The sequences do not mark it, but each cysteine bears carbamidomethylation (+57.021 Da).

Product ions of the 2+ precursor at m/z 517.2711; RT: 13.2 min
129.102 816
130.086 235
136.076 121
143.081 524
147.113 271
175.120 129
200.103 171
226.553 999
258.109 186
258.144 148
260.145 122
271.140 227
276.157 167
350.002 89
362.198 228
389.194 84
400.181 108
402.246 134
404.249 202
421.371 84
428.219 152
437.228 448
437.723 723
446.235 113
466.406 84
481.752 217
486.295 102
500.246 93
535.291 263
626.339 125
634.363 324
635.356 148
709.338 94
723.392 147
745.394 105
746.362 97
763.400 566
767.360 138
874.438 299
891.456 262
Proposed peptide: AAQEVMKEK (99%)
Modifications: none
Elemental formula: C43H76N12O15S
Calculated monoisotopic mass: 1032.5274 Da
Error: +0.3 ppm
Bonds covered: 8 of 8
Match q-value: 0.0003
Source protein: BMP family ABC transporter substrate-binding protein (CBS1_08005, A0ABX5QT34)
Protein positions: 73-81
Taxon: Fervidobacterium changbaicum
Neutral mass: 1032.528 Da
Order not fixed by the main ion series: none
What each peak is: y1-H2O = 129.102; y1-NH3 = 130.086; b2 = 143.081; y1 = 147.113; int(AQ) = 200.103; int(QE) = 258.109; y2-H2O = 258.144; int(MK) = 260.145; b3 = 271.140; y2 = 276.157; b4 = 400.181; y3 = 404.249; y7-H2O²⁺ = 437.228; y7-NH3²⁺ = 437.723; y7²⁺ = 446.235; y8²⁺ = 481.752; y4 = 535.291; y5 = 634.363; y6-H2O = 745.394; y6 = 763.400; y7-NH3 = 874.438; y7 = 891.456

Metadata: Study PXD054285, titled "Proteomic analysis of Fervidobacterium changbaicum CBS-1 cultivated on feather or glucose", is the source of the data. Material from Fervidobacterium changbaicum was analysed. Sample conditions: strain: CBS-1; genome: CP026721. Digest: trypsin. Source instrument: Orbitrap Exploris 480.